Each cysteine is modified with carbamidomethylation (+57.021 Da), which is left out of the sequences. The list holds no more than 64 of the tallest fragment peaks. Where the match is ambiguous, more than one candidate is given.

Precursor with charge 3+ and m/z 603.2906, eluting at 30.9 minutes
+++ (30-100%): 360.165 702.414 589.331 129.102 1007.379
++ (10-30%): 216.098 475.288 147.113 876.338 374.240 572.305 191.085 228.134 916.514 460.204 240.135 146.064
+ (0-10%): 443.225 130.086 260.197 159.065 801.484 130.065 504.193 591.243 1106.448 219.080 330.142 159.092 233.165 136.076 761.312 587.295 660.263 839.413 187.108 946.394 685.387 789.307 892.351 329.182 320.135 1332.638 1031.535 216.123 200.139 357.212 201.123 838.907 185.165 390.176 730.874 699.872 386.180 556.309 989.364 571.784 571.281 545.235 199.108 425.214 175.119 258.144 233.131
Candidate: MSEKDWDDVLNTNLK
Posterior probability: 0.99
Competing matches: nothing close
PTMs: none
Elemental formula: C77H122N20O28S
Calculated monoisotopic mass: 1806.8458 Da
Precursor error: +2.3 ppm
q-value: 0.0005
Source protein: 3-oxoacyl-[acyl-carrier-protein] reductase (Cthe_0934, A3DDY9)
Location: 102-116
Protein's organism: Acetivibrio thermocellus
Order not fixed by the main ion series: none
Fragment assignments:
129.102  y1-H2O
130.086  y1-NH3
147.113  y1
159.092  immonium W
191.085  a2
200.139  internal LN-CO
216.098  internal NT
219.080  b2
228.134  internal LN
240.135  internal EK-H2O
258.144  internal EK
260.197  y2
329.182  internal LNT
330.142  internal NTN
357.212  y3-NH3
374.240  y3
443.225  internal LNTN
460.204  internal SEKD
475.288  y4
504.193  b8(2+)
545.235  internal KDWD
572.305  y5-NH3
589.331  y5
591.243  b5
685.387  y6-NH3
702.414  y6
730.874  y12(2+)
801.484  y7
838.907  y14(2+)
839.413  y14(2+) isotope
892.351  b7
916.514  y8
989.364  b8-H2O
1007.379  b8
1031.535  y9
1106.448  b9
1332.638  y11

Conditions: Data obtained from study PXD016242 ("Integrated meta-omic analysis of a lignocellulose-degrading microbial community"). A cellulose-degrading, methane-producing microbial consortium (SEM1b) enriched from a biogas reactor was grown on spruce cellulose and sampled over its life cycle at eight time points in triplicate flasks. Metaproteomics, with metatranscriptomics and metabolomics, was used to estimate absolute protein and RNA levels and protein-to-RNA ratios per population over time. Sample conditions: organism: SEM1b microbial consortium (Ruminiclostridium thermocellum, Coprothermobacter proteolyticus, Methanothermobacter thermautotrophicus and others); material: cells from culture; medium: spruce cellulose medium; time: 13 h. Proteins were proteolysed with trypsin. Mass spectrometer Q Exactive, fragmentation HCD.